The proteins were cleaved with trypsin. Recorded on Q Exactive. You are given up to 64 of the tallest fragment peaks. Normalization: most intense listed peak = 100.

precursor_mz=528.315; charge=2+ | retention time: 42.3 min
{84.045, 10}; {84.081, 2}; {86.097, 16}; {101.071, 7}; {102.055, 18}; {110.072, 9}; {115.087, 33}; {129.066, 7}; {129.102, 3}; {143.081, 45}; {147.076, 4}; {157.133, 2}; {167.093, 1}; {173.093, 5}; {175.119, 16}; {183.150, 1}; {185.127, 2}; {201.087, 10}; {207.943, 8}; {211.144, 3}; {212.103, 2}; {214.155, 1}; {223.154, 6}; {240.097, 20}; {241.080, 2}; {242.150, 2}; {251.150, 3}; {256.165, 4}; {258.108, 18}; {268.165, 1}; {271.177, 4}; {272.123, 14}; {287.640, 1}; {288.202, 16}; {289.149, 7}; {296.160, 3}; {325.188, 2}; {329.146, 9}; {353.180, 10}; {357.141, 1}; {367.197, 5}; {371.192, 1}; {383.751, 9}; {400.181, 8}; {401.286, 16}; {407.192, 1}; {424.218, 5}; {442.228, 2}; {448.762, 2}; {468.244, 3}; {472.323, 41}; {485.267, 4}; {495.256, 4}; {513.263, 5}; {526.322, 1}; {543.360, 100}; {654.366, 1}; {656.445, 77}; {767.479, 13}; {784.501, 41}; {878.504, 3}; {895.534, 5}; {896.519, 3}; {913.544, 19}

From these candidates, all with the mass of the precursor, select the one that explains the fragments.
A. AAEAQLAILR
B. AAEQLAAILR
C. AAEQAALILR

Best fit: B
A count of matched b and y ions gives 8 for A, 12 for B and 9 for C.

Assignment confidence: 0.99
Annotation:
84.05  imm E-H2O
86.10  imm L/I
101.07  imm Q
102.06  imm E
115.09  a2
143.08  b2
157.13  LA-CO internal
173.09  AE-CO internal
175.12  y1
185.13  LA internal
201.09  AE internal
214.16  QL-CO internal
240.10  EQ-H2O internal
242.15  QL internal
256.17  LAA internal
258.11  EQ internal
271.18  y2-NH3
272.12  b3
288.20  y2
329.15  AEQ internal
353.18  EQL-H2O internal
371.19  EQL internal
400.18  b4
401.29  y3
442.23  AEQL internal
448.76  y8-NH3++
472.32  y4
485.27  a5
495.26  b5-H2O
513.26  b5
543.36  y5
656.45  y6
767.48  y7-NH3
784.50  y7
895.53  y8-H2O
896.52  y8-NH3
913.54  y8